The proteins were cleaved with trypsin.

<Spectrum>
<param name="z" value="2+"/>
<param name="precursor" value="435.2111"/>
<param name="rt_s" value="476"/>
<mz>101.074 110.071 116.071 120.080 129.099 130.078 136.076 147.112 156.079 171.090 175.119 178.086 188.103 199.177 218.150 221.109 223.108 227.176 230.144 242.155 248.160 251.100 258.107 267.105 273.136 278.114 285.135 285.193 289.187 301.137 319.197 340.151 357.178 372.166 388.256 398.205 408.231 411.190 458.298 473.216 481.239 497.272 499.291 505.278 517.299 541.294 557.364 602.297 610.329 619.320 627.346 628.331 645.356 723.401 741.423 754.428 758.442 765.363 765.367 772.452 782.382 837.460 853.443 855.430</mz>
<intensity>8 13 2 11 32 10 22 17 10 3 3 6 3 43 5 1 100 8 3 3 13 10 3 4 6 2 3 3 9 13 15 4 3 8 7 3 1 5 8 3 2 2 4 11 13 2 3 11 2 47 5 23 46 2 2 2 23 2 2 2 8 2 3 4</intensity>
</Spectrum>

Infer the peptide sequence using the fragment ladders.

The precursor at m/z 435.2111, charge 2+, has a neutral mass of 868.408 Da.

y-ion ladder, read starting at the C-terminus, from H2O plus a proton (19.018):
y1 147.112: +128.094 = K
y2 248.160: +101.048 = T
y3 319.197: +71.037 = A
y4 505.278: +186.081 = W
y5 619.320: +114.042 = N
y6 782.382: +163.062 = Y
Step from the final y ion to the whole peptide (MH+): 87.03 = S

The sequence assigned to this spectrum is SYNWATK, and its computed mass is 868.408 Da.

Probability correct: 0.99
Identified fragments: a2 (223.108) | y5 (619.320) | Y immonium (136.076) | y1 (147.112) | y3 (319.197) | y2 (248.160) | y5-NH3 (602.297) | y4 (505.278) | b2 (251.100) | NWA internal (372.166) | y6 (782.382) | NWAT internal (473.216) | y6-NH3 (765.363)